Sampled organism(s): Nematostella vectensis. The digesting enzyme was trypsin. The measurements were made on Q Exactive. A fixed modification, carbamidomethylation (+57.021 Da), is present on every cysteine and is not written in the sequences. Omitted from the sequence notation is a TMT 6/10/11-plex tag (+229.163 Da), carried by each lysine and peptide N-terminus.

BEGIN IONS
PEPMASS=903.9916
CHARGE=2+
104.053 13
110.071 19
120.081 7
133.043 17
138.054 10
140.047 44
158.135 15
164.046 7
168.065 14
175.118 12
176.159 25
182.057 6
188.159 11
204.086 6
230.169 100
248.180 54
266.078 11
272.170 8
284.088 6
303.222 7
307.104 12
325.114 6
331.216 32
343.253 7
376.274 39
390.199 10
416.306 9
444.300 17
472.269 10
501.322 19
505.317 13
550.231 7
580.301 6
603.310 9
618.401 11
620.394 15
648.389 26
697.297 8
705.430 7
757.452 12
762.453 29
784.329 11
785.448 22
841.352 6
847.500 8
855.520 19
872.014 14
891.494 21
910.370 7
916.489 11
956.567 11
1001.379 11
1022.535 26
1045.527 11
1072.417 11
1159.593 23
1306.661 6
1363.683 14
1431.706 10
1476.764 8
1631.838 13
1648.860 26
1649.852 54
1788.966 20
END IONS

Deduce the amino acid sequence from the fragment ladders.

Charge 2+ and m/z 903.9916 put the neutral mass of the precursor at 1805.969 Da.

In the y series, reading runs from the C-terminus and begins at water plus a proton (19.018):
y1 376.274: +357.256 = K(+229.16)
y2 505.317: +129.043 = E
y3 618.401: +113.084 = L/I
y4 705.430: +87.029 = S
y5 762.453: +57.023 = G
y6 891.494: +129.041 = E
y7 1022.535: +131.041 = M
y8 1159.593: +137.058 = H
y9 1306.661: +147.068 = F
y10 1363.683: +57.022 = G
y11 1476.764: +113.081 = L/I
Delta (MH+ - last y): 330.21 = T with the terminal +229.16

b series, read from the N-terminus, starting from a proton (1.007):
b1 331.216: +330.209 = T with the terminal +229.16
b2 444.300: +113.084 = L/I
b3 501.322: +57.022 = G
b4 648.389: +147.067 = F
b5 785.448: +137.059 = H
b6 916.489: +131.041 = M
b7 1045.527: +129.038 = E
b(n) 1431.706: +386.179 = an open gap
(MH+ - H2O) less the final b ion: 357.26 = K(+229.16)

The matched peptide is TIGFHMEGSLEK, calculated mass 1805.975 Da. The masses do not tell L from I, so that choice is not read from the ladders.

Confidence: very high, 99%
Fragment matches:
376.27  y1 +K
505.32  y2 +E
618.40  y3 +L
705.43  y4 +S
762.45  y5 +G
891.49  y6 +E
1022.54  y7 +M
1159.59  y8 +H
580.30  y8^2
1306.66  y9 +F
1363.68  y10 +G
1476.76  y11 +I
331.22  b1 +T
444.30  b2 +I
501.32  b3 +G
648.39  b4 +F
785.45  b5 +H
916.49  b6 +M
1045.53  b7 +E
1431.71  b11
303.22  a1
416.31  a2
620.39  a4
757.45  a5
104.05  immonium M
110.07  immonium H
120.08  immonium F
230.17  tag ion